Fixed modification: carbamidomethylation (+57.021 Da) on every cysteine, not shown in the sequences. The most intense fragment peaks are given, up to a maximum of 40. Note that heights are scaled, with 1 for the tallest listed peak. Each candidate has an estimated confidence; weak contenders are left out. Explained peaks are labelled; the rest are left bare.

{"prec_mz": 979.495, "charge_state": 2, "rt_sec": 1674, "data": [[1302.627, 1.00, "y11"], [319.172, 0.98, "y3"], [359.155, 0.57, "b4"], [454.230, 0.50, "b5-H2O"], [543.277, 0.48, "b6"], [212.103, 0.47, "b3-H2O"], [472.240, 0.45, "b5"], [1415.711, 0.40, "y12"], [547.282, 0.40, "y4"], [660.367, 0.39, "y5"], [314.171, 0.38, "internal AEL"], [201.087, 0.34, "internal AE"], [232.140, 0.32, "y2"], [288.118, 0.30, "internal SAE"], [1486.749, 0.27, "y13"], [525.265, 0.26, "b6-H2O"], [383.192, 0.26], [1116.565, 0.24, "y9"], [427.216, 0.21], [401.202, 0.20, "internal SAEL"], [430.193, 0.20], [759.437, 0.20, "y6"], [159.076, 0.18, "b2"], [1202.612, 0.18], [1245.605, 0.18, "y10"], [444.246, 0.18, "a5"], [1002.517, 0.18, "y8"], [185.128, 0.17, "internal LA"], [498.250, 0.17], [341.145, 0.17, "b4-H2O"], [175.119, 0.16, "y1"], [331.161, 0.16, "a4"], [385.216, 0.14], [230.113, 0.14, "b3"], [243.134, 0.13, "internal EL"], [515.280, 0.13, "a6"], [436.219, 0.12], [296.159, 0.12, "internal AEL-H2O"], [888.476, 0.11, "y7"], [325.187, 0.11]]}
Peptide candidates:
* ASAELALGENNEVLK[Succinyl]SGR, very strong
PTMs: succinylation on K15
Elemental formula: C81H136N24O32
Theoretical neutral mass: 1956.9752 Da
Matched intensity: 88%
Bonds covered: 16 of 17
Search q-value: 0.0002
From protein: Aspartate aminotransferase, mitochondrial (Got2, P05202)
Location: 108-125
Neutral mass: 1956.975 Da

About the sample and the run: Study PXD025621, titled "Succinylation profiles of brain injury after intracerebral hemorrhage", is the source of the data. The sample comes from Mus musculus. Proteins were digested with trypsin. Peptides were fragmented with HCD and the spectra were recorded on Q Exactive HF.